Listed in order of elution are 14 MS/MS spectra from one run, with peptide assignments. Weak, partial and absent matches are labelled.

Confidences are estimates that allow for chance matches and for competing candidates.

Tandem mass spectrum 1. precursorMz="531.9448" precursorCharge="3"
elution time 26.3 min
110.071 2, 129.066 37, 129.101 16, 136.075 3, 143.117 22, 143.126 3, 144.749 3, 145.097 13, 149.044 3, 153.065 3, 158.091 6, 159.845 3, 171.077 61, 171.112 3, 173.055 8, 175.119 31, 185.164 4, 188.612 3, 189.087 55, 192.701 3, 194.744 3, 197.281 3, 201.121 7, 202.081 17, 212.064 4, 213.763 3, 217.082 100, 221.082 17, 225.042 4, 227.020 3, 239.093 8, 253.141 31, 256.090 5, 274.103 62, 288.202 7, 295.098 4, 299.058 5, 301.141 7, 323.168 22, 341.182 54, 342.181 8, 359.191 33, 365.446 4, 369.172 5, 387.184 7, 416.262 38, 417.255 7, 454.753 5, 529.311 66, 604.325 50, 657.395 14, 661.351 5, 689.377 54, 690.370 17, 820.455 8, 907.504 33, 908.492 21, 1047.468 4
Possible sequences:
  TDGISNVSYKPKER [99%]
PTMs: none
Theoretical neutral mass: 1592.8158 Da
Species: Homo sapiens
Measured neutral mass: 1592.813 Da
Annotation: 175.119 y1, 529.311 y4, 657.395 y5, 820.455 y6, 907.504 y7, 604.325 y10²⁺, 689.377 y12²⁺, 217.082 b2, 274.103 b3, 387.184 b4, 158.091 y1-NH3, 256.090 b3-H2O, 369.172 b4-H2O, 189.087 a2, 359.191 a4, 143.117 int(GI-CO), 171.112 int(GI), 173.055 int(DG), 201.121 int(IS), 202.081 int(SN), 136.075 Y immonium

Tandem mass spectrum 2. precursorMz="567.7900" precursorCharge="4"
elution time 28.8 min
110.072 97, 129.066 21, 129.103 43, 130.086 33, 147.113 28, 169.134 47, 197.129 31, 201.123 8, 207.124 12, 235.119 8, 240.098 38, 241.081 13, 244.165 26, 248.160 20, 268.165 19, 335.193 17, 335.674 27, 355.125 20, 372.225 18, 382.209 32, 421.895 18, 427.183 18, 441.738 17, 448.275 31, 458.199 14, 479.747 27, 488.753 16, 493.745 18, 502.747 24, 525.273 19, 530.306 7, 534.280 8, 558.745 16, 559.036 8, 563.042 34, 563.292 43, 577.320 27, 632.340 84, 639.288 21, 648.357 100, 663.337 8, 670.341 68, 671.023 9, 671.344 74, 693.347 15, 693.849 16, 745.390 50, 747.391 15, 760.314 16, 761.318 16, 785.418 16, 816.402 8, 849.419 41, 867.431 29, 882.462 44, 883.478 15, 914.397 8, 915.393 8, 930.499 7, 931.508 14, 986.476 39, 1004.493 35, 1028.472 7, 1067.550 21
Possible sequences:
  EQDQRPLHPVANPHAEISTK isolated at M+1 [90%]
PTMs: none
Theoretical neutral mass: 2266.1454 Da
Species: Homo sapiens
Measured neutral mass: 2267.131 Da (M+1 peak)
Annotation: 147.113 y1, 248.160 y2, 335.193 y3, 448.275 y4, 577.320 y5, 648.357 y6, 785.418 y7, 882.462 y8, 441.738 y8²⁺, 1067.550 y10, 534.280 y10²⁺, 632.340 y12²⁺, 421.895 y12³⁺, 867.431 b7, 1004.493 b8, 502.747 b8²⁺, 693.347 b12²⁺, 129.103 y1-H2O, 130.086 y1-NH3, 525.273 y10-H2O²⁺, 240.098 b2-H2O, 241.081 b2-NH3, 355.125 b3-H2O, 639.288 b5-H2O, 849.419 b7-H2O, 986.476 b8-H2O, 493.745 b8-H2O²⁺, 563.042 precursor-H2O⁴⁺, 563.292 precursor-NH3⁴⁺, 169.134 int(PV-CO), 197.129 int(PV), 201.123 int(IS), 207.124 int(HP-CO), 235.119 int(HP), 268.165 int(PVA), 382.209 int(PVAN), 110.072 H immonium, 693.849 b12²⁺ iso1

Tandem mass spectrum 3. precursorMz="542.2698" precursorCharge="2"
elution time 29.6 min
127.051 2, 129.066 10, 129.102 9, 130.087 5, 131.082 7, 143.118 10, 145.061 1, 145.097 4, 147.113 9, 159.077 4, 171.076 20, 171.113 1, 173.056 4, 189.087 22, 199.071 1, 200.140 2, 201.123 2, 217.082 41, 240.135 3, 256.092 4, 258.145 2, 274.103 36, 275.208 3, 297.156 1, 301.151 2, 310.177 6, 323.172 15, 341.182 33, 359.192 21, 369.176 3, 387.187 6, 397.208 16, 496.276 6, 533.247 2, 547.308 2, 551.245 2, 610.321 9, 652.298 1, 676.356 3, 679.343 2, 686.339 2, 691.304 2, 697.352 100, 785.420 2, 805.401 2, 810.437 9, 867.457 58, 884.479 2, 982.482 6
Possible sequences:
  TDGISNVSYK [99%]
PTMs: none
Theoretical neutral mass: 1082.5244 Da
Species: Homo sapiens
Measured neutral mass: 1082.525 Da
Annotation: 147.113 y1, 310.177 y2, 397.208 y3, 496.276 y4, 610.321 y5, 697.352 y6, 810.437 y7, 867.457 y8, 982.482 y9, 217.082 b2, 274.103 b3, 387.187 b4, 129.102 y1-H2O, 130.087 y1-NH3, 679.343 y6-H2O, 199.071 b2-H2O, 256.092 b3-H2O, 369.176 b4-H2O, 189.087 a2, 359.192 a4, 143.118 int(GI-CO), 145.061 int(DG-CO), 171.113 int(GI), 173.056 int(DG), 201.123 int(IS), 240.135 int(GIS-H2O), 258.145 int(GIS), 301.151 int(SNV)

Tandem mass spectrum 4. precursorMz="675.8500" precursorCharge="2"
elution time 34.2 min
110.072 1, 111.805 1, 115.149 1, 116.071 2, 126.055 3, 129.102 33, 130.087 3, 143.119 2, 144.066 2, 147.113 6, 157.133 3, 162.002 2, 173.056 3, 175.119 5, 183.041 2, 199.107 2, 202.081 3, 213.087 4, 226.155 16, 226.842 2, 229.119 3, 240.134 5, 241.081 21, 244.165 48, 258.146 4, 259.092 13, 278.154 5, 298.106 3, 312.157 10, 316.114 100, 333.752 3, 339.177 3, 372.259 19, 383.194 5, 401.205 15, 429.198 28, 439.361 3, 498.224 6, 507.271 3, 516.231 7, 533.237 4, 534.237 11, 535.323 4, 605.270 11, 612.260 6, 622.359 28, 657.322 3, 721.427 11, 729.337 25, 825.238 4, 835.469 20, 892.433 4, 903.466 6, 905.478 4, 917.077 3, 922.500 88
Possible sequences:
  (ac)-TDGISNVSYKPK [99%]
PTMs: acetylation on the N-terminus
Theoretical neutral mass: 1349.6827 Da
Species: Homo sapiens
Measured neutral mass: 1349.685 Da
Annotation: 147.113 y1, 244.165 y2, 372.259 y3, 535.323 y4, 622.359 y5, 721.427 y6, 835.469 y7, 922.500 y8, 144.066 b1, 259.092 b2, 316.114 b3, 429.198 b4, 516.231 b5, 729.337 b7, 129.102 y1-H2O, 130.087 y1-NH3, 226.155 y2-H2O, 905.478 y8-NH3, 241.081 b2-H2O, 298.106 b3-H2O, 498.224 b5-H2O, 612.260 b6-H2O, 116.071 a1, 401.205 a4, 173.056 int(DG), 202.081 int(SN), 240.134 int(GIS-H2O), 258.146 int(GIS)

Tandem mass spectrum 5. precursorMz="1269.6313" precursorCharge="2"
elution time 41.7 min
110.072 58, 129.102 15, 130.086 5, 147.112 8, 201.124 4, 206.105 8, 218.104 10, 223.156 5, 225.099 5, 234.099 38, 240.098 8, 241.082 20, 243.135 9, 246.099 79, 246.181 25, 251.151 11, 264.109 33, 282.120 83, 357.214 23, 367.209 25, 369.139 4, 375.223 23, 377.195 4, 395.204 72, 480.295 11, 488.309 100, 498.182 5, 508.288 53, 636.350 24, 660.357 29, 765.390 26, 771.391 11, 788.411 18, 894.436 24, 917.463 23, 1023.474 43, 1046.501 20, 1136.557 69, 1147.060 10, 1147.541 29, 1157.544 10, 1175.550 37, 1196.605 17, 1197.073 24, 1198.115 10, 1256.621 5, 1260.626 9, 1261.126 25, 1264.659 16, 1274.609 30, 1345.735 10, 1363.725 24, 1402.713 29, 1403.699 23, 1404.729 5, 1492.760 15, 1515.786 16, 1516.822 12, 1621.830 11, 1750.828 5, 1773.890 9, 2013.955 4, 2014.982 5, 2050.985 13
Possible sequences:
  GSHLIQEEEIKVEEEQGDIEVK [99%]
PTMs: none
Theoretical neutral mass: 2537.2497 Da
Species: Homo sapiens
Measured neutral mass: 2537.248 Da
Annotation: 147.112 y1, 246.181 y2, 375.223 y3, 488.309 y4, 660.357 y6, 788.411 y7, 917.463 y8, 1046.501 y9, 1175.550 y10, 1274.609 y11, 1402.713 y12, 1515.786 y13, 1773.890 y15, 282.120 b3, 395.204 b4, 508.288 b5, 636.350 b6, 765.390 b7, 894.436 b8, 1023.474 b9, 1136.557 b10, 1264.659 b11, 1363.725 b12, 1492.760 b13, 1621.830 b14, 1750.828 b15, 2050.985 b18, 1147.060 b20²⁺, 129.102 y1-H2O, 130.086 y1-NH3, 357.214 y3-H2O, 771.391 y7-NH3, 1157.544 y10-H2O, 1256.621 y11-H2O, 2013.955 y17-NH3, 264.109 b3-H2O, 377.195 b4-H2O, 1345.735 b12-H2O, 367.209 a4, 480.295 a5, 1260.626 precursor-H2O²⁺, 1261.126 precursor-NH3²⁺, 223.156 int(HL-CO), 225.099 int(SH), 243.135 int(EI), 251.151 int(HL), 110.072 H immonium

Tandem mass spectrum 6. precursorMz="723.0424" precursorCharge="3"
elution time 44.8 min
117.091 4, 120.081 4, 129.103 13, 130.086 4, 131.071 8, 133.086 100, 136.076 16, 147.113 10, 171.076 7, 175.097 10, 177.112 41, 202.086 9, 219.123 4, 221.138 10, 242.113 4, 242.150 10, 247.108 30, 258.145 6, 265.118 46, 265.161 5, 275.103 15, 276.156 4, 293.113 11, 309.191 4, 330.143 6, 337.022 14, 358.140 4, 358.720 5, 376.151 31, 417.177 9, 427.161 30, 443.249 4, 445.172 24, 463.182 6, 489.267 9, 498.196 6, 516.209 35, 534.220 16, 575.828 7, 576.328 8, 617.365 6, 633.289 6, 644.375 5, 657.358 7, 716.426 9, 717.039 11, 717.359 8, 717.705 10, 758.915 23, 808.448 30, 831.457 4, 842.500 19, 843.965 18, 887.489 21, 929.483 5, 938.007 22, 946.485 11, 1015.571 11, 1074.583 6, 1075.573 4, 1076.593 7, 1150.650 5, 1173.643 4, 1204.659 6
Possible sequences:
  EYTSAVTELVKDDVKNVEK [99%]
PTMs: none
Theoretical neutral mass: 2166.1056 Da
Species: Homo sapiens
Measured neutral mass: 2166.105 Da
Annotation: 147.113 y1, 276.156 y2, 489.267 y4, 617.365 y5, 716.426 y6, 358.720 y6²⁺, 831.457 y7, 946.485 y8, 1074.583 y9, 1173.643 y10, 758.915 y13²⁺, 808.448 y14²⁺, 843.965 y15²⁺, 887.489 y16²⁺, 938.007 y17²⁺, 293.113 b2, 129.103 y1-H2O, 130.086 y1-NH3, 258.145 y2-H2O, 275.103 b2-H2O, 376.151 b3-H2O, 463.182 b4-H2O, 534.220 b5-H2O, 633.289 b6-H2O, 265.118 a2, 717.039 precursor-H2O³⁺, 443.249 int(VTEL), 136.076 Y immonium

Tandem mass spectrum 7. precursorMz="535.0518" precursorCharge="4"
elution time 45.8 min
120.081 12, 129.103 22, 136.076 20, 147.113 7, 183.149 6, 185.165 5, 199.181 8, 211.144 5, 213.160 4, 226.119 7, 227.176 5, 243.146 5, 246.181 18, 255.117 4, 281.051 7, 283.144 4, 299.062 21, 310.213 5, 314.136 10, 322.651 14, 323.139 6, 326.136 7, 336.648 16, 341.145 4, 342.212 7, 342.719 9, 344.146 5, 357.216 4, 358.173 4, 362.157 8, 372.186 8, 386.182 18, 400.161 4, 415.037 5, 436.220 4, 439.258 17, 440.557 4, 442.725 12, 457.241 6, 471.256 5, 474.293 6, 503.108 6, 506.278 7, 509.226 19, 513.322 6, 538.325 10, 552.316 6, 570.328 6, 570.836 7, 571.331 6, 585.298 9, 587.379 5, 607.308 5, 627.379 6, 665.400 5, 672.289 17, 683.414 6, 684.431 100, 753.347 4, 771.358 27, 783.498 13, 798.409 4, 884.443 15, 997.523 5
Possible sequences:
  HSHFYVIIN(deam)NKVPLVEVK [85%]
  HSHFYVIINN(deam)KVPLVEVK [15%]
PTMs: deamidation on N9
Theoretical neutral mass: 2136.1732 Da
Species: Homo sapiens
Measured neutral mass: 2136.178 Da
Annotation (top candidate): 147.113 y1, 246.181 y2, 474.293 y4, 587.379 y5, 684.431 y6, 342.719 y6²⁺, 783.498 y7, 513.322 y9²⁺, 570.836 y10²⁺, 627.379 y11²⁺, 362.157 b3, 509.226 b4, 255.117 b4²⁺, 672.289 b5, 336.648 b5²⁺, 771.358 b6, 386.182 b6²⁺, 884.443 b7, 442.725 b7²⁺, 997.523 b8, 129.103 y1-H2O, 357.216 y3-H2O, 344.146 b3-H2O, 753.347 b6-H2O, 183.149 int(PL-CO), 185.165 int(VI-CO), 199.181 int(II-CO), 211.144 int(PL), 213.160 int(VI), 227.176 int(II), 243.146 int(NK), 310.213 int(VPL), 342.212 int(NKV), 358.173 int(N(deam)NK), 439.258 int(PLVE), 457.241 int(N(deam)NKV), 471.256 int(IN(deam)NK), 538.325 int(PLVEV), 120.081 F immonium, 136.076 Y immonium

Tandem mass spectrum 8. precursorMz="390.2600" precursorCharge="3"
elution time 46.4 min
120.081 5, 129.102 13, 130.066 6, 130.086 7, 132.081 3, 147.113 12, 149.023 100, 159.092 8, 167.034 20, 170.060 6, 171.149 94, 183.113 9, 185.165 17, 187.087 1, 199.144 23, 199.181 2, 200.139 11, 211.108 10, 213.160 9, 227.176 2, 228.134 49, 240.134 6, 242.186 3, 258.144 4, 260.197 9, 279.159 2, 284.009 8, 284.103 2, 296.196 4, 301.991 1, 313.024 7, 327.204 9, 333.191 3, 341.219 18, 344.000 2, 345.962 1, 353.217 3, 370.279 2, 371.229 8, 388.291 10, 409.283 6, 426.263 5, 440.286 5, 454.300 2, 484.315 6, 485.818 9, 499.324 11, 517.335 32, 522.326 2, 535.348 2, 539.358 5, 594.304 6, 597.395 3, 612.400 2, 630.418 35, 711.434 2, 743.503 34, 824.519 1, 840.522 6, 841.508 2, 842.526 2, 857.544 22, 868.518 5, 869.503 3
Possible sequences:
  VVLNLIEKLK [99%]
PTMs: none
Theoretical neutral mass: 1167.7591 Da
Species: Homo sapiens
Measured neutral mass: 1167.758 Da
Annotation: 147.113 y1, 260.197 y2, 388.291 y3, 517.335 y4, 630.418 y5, 743.503 y6, 857.544 y7, 485.818 y8²⁺, 535.348 y9²⁺, 199.144 b2, 539.358 b5, 129.102 y1-H2O, 130.086 y1-NH3, 242.186 y2-H2O, 370.279 y3-H2O, 499.324 y4-H2O, 840.522 y7-NH3, 522.326 b5-NH3, 171.149 a2, 185.165 int(VL-CO), 199.181 int(LI-CO), 200.139 int(LN-CO), 213.160 int(VL), 227.176 int(LI), 228.134 int(LN), 240.134 int(EK-H2O), 258.144 int(EK), 327.204 int(VLN), 341.219 int(LNL), 353.217 int(IEK-H2O), 371.229 int(IEK), 440.286 int(VLNL), 454.300 int(LNLI), 484.315 int(LIEK)

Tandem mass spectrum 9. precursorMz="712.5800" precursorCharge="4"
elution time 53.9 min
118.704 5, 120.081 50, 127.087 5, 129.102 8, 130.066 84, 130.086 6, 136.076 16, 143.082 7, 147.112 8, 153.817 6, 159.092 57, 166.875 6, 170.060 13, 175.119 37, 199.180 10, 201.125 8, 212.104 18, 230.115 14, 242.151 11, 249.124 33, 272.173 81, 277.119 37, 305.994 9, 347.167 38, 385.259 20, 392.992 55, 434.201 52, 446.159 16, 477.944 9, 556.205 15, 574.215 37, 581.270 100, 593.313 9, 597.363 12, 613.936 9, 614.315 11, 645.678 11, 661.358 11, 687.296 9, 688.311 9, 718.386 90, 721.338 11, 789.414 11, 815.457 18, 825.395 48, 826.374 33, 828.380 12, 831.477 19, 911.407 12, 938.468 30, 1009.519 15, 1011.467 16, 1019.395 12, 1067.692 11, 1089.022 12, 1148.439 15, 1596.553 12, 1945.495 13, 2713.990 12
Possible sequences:
  VREHLTEAC(cam)TENPNWALLMFSGDR isolated at M+1 [70%]
  VREHLTEAC(cam)TEN(deam)PNWALLMFSGDR [15%]
Species: Homo sapiens
Measured neutral mass: 2846.291 Da (M+1 peak)
Annotation (top candidate): 175.119 y1, 347.167 y3, 434.201 y4, 581.270 y5, 825.395 y7, 938.468 y8, 1009.519 y9, 826.374 b14²⁺, 1011.467 b17²⁺, 120.081 b2-NH3²⁺, 212.104 int(NP), 159.092 W immonium

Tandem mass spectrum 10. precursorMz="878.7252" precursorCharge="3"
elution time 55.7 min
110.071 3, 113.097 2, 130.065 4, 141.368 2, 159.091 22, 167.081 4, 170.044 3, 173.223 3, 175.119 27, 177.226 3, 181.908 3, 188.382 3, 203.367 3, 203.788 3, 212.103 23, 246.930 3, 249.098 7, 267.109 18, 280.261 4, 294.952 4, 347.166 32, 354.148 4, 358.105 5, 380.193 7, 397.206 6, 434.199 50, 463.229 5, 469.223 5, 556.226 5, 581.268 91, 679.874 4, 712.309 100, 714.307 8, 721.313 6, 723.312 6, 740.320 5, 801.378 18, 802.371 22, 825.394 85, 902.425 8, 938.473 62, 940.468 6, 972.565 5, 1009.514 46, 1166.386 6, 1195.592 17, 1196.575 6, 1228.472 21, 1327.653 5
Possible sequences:
  (carb)-EHLTEAC(cam)TENPNWALLMFSGDR [99%]
PTMs: carbamylation on the N-terminus and carbamidomethylation on C7
Theoretical neutral mass: 2633.1639 Da
Species: Homo sapiens
Measured neutral mass: 2633.154 Da
Annotation: 175.119 y1, 347.166 y3, 434.199 y4, 581.268 y5, 712.309 y6, 825.394 y7, 938.473 y8, 1009.514 y9, 1195.592 y10, 212.103 b3²⁺, 469.223 int(PNWA), 110.071 H immonium, 159.091 W immonium

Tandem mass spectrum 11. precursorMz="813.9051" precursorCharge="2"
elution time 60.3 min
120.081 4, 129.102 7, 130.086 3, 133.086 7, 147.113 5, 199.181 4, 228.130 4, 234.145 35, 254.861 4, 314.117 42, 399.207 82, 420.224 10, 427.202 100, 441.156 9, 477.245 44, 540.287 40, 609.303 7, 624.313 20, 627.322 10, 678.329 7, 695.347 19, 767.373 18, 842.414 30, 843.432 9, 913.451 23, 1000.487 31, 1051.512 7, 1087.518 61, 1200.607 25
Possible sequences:
  (pyro)-QMALLSSAFAFGWSK [99%]
PTMs: cyclisation to pyroglutamate on the N-terminus
Theoretical neutral mass: 1625.7912 Da
Species: Homo sapiens
Measured neutral mass: 1625.796 Da
Annotation: 147.113 y1, 234.145 y2, 420.224 y3, 477.245 y4, 624.313 y5, 695.347 y6, 842.414 y7, 913.451 y8, 1000.487 y9, 1087.518 y10, 1200.607 y11, 314.117 b3, 427.202 b4, 540.287 b5, 627.322 b6, 129.102 y1-H2O, 130.086 y1-NH3, 678.329 y6-NH3, 609.303 b6-H2O, 767.373 b8-H2O, 399.207 a4, 120.081 F immonium

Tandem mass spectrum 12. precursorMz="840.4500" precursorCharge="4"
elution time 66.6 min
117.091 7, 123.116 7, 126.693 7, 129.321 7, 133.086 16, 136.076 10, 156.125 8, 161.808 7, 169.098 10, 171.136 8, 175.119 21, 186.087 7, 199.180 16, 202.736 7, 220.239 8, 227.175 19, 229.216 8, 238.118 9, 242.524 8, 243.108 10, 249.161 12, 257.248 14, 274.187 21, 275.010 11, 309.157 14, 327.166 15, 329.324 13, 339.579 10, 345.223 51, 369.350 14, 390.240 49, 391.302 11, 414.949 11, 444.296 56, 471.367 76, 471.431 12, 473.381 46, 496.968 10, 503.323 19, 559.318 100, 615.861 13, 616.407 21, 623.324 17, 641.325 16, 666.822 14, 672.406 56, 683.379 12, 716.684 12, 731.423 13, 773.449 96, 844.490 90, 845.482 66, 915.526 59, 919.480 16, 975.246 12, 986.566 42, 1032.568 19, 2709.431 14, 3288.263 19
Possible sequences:
  LLYLLDGMLDGQVNSGIAATPASAAAATLDVAVR isolated at M+1 [90%]
PTMs: none
Theoretical neutral mass: 3356.7650 Da
Species: Homo sapiens
Measured neutral mass: 3357.771 Da (M+1 peak)
Annotation: 175.119 y1, 274.187 y2, 345.223 y3, 444.296 y4, 559.318 y5, 672.406 y6, 773.449 y7, 844.490 y8, 915.526 y9, 986.566 y10, 227.175 b2, 390.240 b3, 503.323 b4, 616.407 b5, 731.423 b6, 919.480 b8, 1032.568 b9, 199.180 a2, 169.098 int(PA), 186.087 int(GQ), 327.166 int(PASA), 136.076 Y immonium

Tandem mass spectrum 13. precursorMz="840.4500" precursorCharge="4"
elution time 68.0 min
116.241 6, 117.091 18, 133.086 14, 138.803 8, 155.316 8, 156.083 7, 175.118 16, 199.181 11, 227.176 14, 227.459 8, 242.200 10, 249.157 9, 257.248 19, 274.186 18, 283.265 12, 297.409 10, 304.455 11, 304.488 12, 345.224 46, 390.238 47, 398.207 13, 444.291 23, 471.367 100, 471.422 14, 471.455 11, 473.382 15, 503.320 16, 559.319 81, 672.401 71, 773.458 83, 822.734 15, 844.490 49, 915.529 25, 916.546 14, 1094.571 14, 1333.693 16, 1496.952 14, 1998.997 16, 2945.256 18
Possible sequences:
  LLYLLDGMLDGQVNSGIAATPASAAAATLDVAVR isolated at M+1 [90%]
PTMs: none
Theoretical neutral mass: 3356.7650 Da
Species: Homo sapiens
Measured neutral mass: 3357.771 Da (M+1 peak)
Annotation: 175.118 y1, 274.186 y2, 345.224 y3, 444.291 y4, 559.319 y5, 672.401 y6, 773.458 y7, 844.490 y8, 915.529 y9, 227.176 b2, 390.238 b3, 503.320 b4, 199.181 a2

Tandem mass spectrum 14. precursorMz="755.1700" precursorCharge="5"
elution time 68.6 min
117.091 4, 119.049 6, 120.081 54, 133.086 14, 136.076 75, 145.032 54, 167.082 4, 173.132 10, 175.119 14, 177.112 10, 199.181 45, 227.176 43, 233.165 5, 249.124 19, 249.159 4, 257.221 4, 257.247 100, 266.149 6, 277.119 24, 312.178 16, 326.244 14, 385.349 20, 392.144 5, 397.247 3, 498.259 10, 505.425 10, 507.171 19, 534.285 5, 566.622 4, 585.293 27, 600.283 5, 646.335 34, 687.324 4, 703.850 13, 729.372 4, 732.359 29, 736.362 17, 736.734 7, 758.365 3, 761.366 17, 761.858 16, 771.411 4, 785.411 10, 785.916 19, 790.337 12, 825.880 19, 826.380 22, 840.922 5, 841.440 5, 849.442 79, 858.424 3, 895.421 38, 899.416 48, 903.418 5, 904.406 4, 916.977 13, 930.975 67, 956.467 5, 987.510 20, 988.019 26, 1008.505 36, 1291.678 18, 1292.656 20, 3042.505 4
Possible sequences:
  ILVVDWDVHHGQGIQYLFEDDPSVLYFSWHR isolated at M+1 [90%]
PTMs: none
Theoretical neutral mass: 3769.8318 Da
Species: Homo sapiens
Measured neutral mass: 3770.814 Da (M+1 peak)
Annotation: 175.119 y1, 312.178 y2, 498.259 y3, 585.293 y4, 732.359 y5, 895.421 y6, 1008.505 y7, 646.335 y10²⁺, 703.850 y11²⁺, 761.366 y12²⁺, 825.880 y13²⁺, 899.416 y14²⁺, 227.176 b2, 326.244 b3, 841.440 b7, 785.411 b14²⁺, 849.442 b15²⁺, 930.975 b16²⁺, 987.510 b17²⁺, 840.922 b15-NH3²⁺, 199.181 a2, 249.124 int(FE-CO), 277.119 int(FE), 392.144 int(FED), 397.247 int(PSVL), 507.171 int(FEDD), 120.081 F immonium, 136.076 Y immonium, 785.916 b14²⁺ iso1, 826.380 y13²⁺ iso1, 988.019 b17²⁺ iso1

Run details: Derived from Homo sapiens. The proteins underwent trypsin digestion. The fragments were produced by HCD.